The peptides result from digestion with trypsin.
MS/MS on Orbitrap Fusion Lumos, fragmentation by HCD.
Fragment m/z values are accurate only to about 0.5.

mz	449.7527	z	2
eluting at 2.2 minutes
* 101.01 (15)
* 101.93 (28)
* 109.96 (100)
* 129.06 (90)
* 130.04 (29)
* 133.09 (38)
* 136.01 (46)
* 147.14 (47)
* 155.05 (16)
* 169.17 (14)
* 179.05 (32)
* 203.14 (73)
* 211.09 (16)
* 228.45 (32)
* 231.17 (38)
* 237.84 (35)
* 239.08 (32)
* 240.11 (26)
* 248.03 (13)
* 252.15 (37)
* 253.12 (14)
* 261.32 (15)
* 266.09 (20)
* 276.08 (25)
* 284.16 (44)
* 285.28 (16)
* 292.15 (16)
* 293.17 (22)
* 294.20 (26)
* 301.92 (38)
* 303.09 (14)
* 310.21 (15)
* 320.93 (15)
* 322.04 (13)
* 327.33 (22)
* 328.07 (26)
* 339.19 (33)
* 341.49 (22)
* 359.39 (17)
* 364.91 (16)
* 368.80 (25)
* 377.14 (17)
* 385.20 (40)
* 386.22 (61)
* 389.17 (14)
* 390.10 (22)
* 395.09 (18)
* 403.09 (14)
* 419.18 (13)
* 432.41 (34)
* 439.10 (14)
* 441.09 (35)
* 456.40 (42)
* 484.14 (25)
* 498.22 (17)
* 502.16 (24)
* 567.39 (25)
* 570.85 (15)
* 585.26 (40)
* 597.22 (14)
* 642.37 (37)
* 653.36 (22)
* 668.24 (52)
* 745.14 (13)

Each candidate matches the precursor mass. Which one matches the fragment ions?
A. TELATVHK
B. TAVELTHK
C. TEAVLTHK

Best fit: C
b and y ions that find a matching peak: 6 for A, 5 for B and 9 for C.

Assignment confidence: near certain
Peak labels: 147.14 is y1 | 284.16 is y2 | 385.20 is y3 | 498.22 is y4 | 668.24 is y6 | 231.17 is b2 | 301.92 is b3 | 129.06 is y1-18 | 266.09 is y2-18 | 203.14 is a2 | 597.22 is y5 or b6-18 | 441.09 is parent-18(2+) | 109.96 is H immonium